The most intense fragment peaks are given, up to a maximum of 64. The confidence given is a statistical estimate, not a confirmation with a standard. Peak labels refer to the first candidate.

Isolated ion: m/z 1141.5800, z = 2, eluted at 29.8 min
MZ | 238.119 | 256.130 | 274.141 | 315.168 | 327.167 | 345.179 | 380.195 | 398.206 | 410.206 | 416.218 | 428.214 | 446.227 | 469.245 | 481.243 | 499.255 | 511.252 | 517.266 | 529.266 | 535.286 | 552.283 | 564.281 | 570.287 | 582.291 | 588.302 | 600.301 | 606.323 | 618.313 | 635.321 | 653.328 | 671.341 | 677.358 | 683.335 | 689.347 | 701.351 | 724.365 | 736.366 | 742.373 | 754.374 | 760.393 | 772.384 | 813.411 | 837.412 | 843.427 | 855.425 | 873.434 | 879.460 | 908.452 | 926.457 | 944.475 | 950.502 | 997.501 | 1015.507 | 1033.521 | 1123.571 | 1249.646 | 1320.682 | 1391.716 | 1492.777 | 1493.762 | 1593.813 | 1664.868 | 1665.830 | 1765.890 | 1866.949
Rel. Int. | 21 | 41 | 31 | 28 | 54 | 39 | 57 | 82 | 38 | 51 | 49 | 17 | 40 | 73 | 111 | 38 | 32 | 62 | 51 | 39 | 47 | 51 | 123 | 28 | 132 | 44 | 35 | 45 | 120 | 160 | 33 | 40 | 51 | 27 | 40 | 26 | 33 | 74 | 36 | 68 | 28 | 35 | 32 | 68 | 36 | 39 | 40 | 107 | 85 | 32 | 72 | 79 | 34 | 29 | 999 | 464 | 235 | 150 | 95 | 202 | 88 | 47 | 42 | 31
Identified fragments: y5 535.286 | y6 +A 606.323 | y7 +A 677.358 | y9 +TT 879.460 | y10 +A 950.502 | y13 +PTT 1249.646 | y14 +A 1320.682 | y15 +A 1391.716 | y16 +T 1492.777 | y17 +T 1593.813 | y18 +A 1664.868 | y19 +T 1765.890 | y20 +T 1866.949 | b3 +TTA 274.141 | b4 +A 345.179 | b5 +A 416.218 | b6 +T 517.266 | b7 +T 618.313 | b8 +A 689.347 | b12 1033.521 | y8-H2O 760.393 | b3-H2O 256.130 | b4-H2O 327.167 | b5-H2O 398.206 | b6-H2O 499.255 | b7-H2O 600.301 | b8-H2O 671.341 | b9-H2O 772.384 | b10-H2O 873.434 | b11-H2O 944.475 | b12-H2O 1015.507 | int TAAA 315.168
Best candidate: TTAAATTATTAAPTTATTAASTTAR
Chance of being right: 0.99
PTMs: none
Monoisotopic mass: 2281.1397 Da
Share of listed intensity explained: 69%
Backbone bonds with an ion: 15 of 24
Organism: Homo sapiens
Neutral mass: 2281.145 Da
Stretches of unproven order: T1-A3, P13-T15, S21-R25

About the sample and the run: The specimen is from Homo sapiens. Dissociation method: HCD.